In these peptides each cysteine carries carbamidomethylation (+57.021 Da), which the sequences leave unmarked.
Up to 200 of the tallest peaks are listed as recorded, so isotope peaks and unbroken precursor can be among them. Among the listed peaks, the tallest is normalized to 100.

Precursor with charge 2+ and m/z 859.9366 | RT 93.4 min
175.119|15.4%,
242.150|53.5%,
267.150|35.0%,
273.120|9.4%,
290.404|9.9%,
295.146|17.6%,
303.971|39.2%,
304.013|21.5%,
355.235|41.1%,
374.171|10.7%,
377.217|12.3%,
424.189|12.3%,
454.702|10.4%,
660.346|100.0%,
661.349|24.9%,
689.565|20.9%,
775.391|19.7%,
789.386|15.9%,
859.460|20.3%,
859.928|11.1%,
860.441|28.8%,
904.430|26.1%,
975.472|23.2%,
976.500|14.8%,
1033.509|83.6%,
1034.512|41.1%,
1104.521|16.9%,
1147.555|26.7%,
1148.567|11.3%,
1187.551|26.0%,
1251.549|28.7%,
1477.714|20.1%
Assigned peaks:
| m/z | ion |
|---|---|
| 175.119 | y1 +R |
| 775.391 | y7 |
| 904.430 | y8 +E |
| 975.472 | y9 +A |
| 1104.521 | y10 +E |
| 1251.549 | y11 +M(ox) |
| 1477.714 | y13 +LI |
| 242.150 | b2 +LQ |
| 355.235 | b3 +L |
| 1187.551 | y11-CH4SO |
| 859.928 | p²⁺ |
Matches: {"LQLIM(ox)EAEAEAESIR": "secure, 99%"}
Modified residues: oxidation on M5 | Formula: C72H123N19O27S | Theoretical neutral mass: 1717.8557 Da | Mass error: +1.7 ppm | Intensity explained: 33% | Bonds covered: 8 of 14 | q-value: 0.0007 | Observed mass: 1717.859 Da | Stretches of unproven order: L1-Q2, A9-I14
Looks chimeric with: FFEM(ox)NPFEPWTTR (2+, m/z 859.39): b2 295.146, b3 424.189, y5 660.346, y6 789.386, y8 1033.509, y9 1147.555

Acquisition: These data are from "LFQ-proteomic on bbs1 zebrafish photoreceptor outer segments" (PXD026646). The sample originates from Danio rerio. Conditions of this sample: material: photoreceptor outer segments (retina); genotype: wild type sibling; time: adult, 5 months; extract: sucrose gradient enriched outer segments. Enzyme used for proteolysis: trypsin. Instrument: Q Exactive HF; fragmentation: HCD.